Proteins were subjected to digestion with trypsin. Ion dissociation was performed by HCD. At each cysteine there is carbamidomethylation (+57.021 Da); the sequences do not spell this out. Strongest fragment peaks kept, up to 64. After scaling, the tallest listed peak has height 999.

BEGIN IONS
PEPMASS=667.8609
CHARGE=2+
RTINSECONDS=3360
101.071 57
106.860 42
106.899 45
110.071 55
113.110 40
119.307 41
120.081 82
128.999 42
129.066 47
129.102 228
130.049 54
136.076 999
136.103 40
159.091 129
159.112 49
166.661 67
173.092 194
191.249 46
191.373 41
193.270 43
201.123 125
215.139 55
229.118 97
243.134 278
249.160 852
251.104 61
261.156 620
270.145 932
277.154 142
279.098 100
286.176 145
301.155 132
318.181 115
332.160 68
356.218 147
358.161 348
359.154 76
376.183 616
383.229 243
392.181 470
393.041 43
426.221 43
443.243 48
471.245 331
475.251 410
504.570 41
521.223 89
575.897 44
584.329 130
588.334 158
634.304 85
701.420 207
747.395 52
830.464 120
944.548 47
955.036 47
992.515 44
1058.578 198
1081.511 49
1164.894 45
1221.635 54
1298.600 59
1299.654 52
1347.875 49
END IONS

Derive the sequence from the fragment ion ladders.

Since the precursor at m/z 667.8609 has charge 2+, its neutral mass is 1333.707 Da.

y ladder as read from the C-terminus, with water plus a proton (19.018) as the base:
y2 261.156: +242.138 = possibly E + L/I, or K + N (order not shown)
y3 376.183: +115.027 = possibly D
y4 475.251: +99.068 = V
y5 588.334: +113.083 = L/I
y6 701.420: +113.086 = L/I
y7 830.464: +129.044 = E
y9 1058.578: +228.114 = possibly D + L/I, or E + V (order not shown)
y10 1221.635: +163.057 = Y
Difference between MH+ and the last y ion: 113.08 = L/I

For the b series, read from the N-terminus and start from a proton (1.007):
b2 277.154: +276.147 = possibly L/I + Y (order not shown)
b3 392.181: +115.027 = D
b5 634.304: +242.123 = possibly E + L/I, or K + N (order not shown)
b6 747.395: +113.091 = L/I

Joining the ladders at b 392.181 and y 830.464: 113.08 = L/I

So far the sequence reads LYDLELLV[gap 115.027][gap 242.138], with masses in place of the unread parts. Leu and Ile weigh the same, so both are written L.

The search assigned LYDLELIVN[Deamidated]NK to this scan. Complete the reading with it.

Gap 115.027 -> N[Deamidated] (115.027)
Gap 242.138 -> NK (242.138)
Whole peptide: calculated 1333.713 Da, measured 1333.707.

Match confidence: high
Peak labels:
- y(2), 261.156
- y(3), 376.183
- y(4), 475.251
- y(5), 588.334
- y(6), 701.420
- y(7), 830.464
- y(9), 1058.578
- y(10), 1221.635
- b(2), 277.154
- b(3), 392.181
- b(5), 634.304
- b(6), 747.395
- y(1)-H2O, 129.102
- y(3)-NH3, 359.154
- a(2), 249.160
- int(DL-CO), 201.123
- int(LE-CO), 215.139
- int(DL), 229.118
- int(LE), 243.134
- int(YD-CO), 251.104
- int(YD), 279.098
- int(LEL), 356.218
- int(DLE), 358.161
- int(DLEL), 471.245
- int(YDLE), 521.223
- Imm-Y, 136.076